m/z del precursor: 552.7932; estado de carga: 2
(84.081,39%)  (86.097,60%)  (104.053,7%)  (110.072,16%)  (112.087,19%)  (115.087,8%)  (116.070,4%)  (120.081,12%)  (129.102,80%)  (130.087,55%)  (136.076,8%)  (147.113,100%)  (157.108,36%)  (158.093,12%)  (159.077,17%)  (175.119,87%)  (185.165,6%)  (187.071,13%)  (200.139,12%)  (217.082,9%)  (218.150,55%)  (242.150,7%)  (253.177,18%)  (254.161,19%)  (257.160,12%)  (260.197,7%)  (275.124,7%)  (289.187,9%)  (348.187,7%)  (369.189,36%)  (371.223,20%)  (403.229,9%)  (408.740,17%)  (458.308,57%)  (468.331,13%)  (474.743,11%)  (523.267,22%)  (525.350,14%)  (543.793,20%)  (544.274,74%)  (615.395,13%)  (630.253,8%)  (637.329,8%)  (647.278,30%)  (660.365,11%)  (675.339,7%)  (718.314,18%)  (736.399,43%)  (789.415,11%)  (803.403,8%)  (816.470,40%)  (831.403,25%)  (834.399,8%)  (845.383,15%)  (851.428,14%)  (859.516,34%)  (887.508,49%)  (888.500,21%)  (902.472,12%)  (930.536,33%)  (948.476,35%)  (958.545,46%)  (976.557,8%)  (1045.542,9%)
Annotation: Imm-L/I (86.097) | Imm-R-17 (112.087) | Imm-Y (136.076) | y(1)-18 (157.108) | y(1)-17 (158.093) | y(1) (175.119) | b(2) (254.161) | y(2)-17 (257.160) | b(3) (369.189) | y(4) (458.308) | y(8)^2 (474.743) | precursor-18^2 (543.793) | precursor-17^2 (544.274) | b(5)-17 (630.253) | b(5) (647.278) | b(6) (718.314) | y(6) (736.399) | a(7) (803.403) | b(7) (831.403) | y(7)-17 (834.399) | y(7) (851.428) | y(8) (948.476)
Candidates: {"RPDYDALVR": "very strong"}
Modified residues: none; Chemical formula: C48H77N15O15; Mass error: -0.5 ppm; Explained intensity: 42%; Bond coverage: 7 of 8; Species: Paracoccus denitrificans
Probably co-isolated: RIVVFSGGAAK, charge 2, m/z 552.83; its peaks: y(1) (147.113) | y(2) (218.150) | y(3) (289.187) | y(5) (403.229) | b(4) (468.331) | b(5) (615.395) | y(7) (637.329) | b(8) (816.470) | b(9) (887.508) | b(10) (958.545)

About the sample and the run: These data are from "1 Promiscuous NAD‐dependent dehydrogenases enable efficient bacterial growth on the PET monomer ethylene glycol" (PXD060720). Species of origin: Paracoccus denitrificans SD1. Cell pellets lysed in detergent with heat and sonication, reduced (TCEP), alkylated (iodoacetamide), SP3 cleanup and tryptic digest, C18 desalting; nanoLC C18 reversed-phase, Orbitrap, data-independent acquisition. Sample details: material: cells. The digesting enzyme was trypsin. Tandem mass spectra were obtained on Orbitrap Exploris 480 by means of HCD fragmentation.